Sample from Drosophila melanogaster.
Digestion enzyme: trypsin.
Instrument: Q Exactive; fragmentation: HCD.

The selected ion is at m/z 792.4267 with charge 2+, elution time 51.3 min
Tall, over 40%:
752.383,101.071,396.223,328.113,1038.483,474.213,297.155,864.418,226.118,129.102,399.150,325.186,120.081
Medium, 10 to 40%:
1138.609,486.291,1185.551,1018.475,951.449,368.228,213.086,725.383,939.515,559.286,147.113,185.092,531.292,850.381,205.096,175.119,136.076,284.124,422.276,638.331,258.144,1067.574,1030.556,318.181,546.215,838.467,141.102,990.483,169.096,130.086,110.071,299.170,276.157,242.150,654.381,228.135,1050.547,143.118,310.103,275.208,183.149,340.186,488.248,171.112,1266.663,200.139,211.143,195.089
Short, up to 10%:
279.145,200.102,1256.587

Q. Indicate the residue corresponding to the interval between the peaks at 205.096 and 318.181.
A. The match is leucine or isoleucine (L/I): gap 113.085, residue mass 113.084.

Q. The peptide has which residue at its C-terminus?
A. Lysine (K)

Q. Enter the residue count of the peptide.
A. 14 amino acid residues.

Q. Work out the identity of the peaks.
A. 147.113 y1+ | 275.208 y2+ | 422.276 y3+ | 725.383 y6+ | 838.467 y7+ | 939.515 y8+ | 1067.574 y9+ | 1138.609 y10+ | 1266.663 y11+ | 205.096 b2+ | 318.181 b3+ | 129.102 y1-H2O+ | 130.086 y1-NH3+ | 1050.547 y9-NH3+ | 101.071 immonium Q | 120.081 immonium F

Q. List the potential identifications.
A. FGIQAQTISTDFKK (confidence 99%)

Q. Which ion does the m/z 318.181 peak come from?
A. The annotation at m/z 318.181 is b3+, which stands for the first 3 residues (FGI), charge 1+.

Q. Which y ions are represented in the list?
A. y1, y2, y3, y6, y7, y8, y9, y10 and y11.